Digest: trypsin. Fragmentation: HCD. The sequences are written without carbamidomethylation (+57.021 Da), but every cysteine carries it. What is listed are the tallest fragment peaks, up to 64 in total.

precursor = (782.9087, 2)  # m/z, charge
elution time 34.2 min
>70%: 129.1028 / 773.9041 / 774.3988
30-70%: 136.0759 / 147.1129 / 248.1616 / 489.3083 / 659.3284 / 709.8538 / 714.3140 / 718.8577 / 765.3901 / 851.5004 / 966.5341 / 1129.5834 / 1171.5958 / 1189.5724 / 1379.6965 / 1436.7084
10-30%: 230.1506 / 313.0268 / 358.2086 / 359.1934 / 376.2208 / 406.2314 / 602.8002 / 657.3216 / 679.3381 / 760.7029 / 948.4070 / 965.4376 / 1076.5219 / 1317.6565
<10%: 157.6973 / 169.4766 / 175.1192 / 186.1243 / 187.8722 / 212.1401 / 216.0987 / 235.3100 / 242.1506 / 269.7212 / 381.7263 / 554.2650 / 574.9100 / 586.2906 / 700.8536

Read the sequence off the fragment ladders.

The uncharged mass of the precursor at m/z 782.9087 (2+) is 1563.803 Da.

Reading the y ions from the C-terminus, with water plus a proton (19.018) as the start:
y1 147.1129: +128.0951 = K
y2 248.1616: +101.0487 = T
y3 376.2208: +128.0592 = Q
y4 489.3083: +113.0875 = L/I
y 851.5004: +362.1921 = unidentified residues
y 966.5341: +115.0337 = D
y 1129.5834: +163.0493 = Y
y 1379.6965: +250.1131 = possibly S + Y (order not shown)
y 1436.7084: +57.0119 = G
Subtract the last y ion from the whole peptide (MH+): 128.10 = K

b series read N-terminus first; origin at a proton (1.007):
b2 186.1243: +185.1170 = possibly G + K (order not shown)
b 714.3140: +528.1897 = unidentified residues
b 948.4070: +234.0930 = possibly A + Y, or F + S, or H + P (order not shown)
b 1076.5219: +128.1149 = K
b 1317.6565: +241.1346 = possibly L/I + Q (order not shown)
The whole peptide (MH+ - H2O) lies 229.14 above the last b ion, matching possibly K + T (order not shown)

From these steps alone: KG[gap 250.1131]YD[gap 234.0930]KLQTK. I and L are not distinguished.

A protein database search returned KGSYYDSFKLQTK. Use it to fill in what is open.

- SY: calculated 250.095, observed 250.1131
- SF: calculated 234.100, observed 234.0930
Its calculated mass is 1563.793 Da, and the precursor gives 1563.803.

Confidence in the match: 0.99
Fragment assignments: {"y1-H2O+": 129.10, "immonium Y": 136.08, "y1+": 147.11, "b2+": 186.12, "y2-H2O+": 230.15, "internal LQ": 242.15, "y2+": 248.16, "y3-H2O+": 358.21, "y3-NH3+": 359.19, "y3+": 376.22, "y4+": 489.31, "b10-H2O++": 586.29, "b11++": 659.33, "b12-H2O++": 700.85, "b12++": 709.85, "b6+": 714.31, "y12++": 718.86, "prec-H2O++": 773.90, "prec-NH3++": 774.40, "y7+": 851.50, "b8+": 948.41, "y8+": 966.53, "b9+": 1076.52, "y9+": 1129.58, "b10-H2O+": 1171.60, "b10+": 1189.57, "b11+": 1317.66, "y11+": 1379.70, "y12+": 1436.71}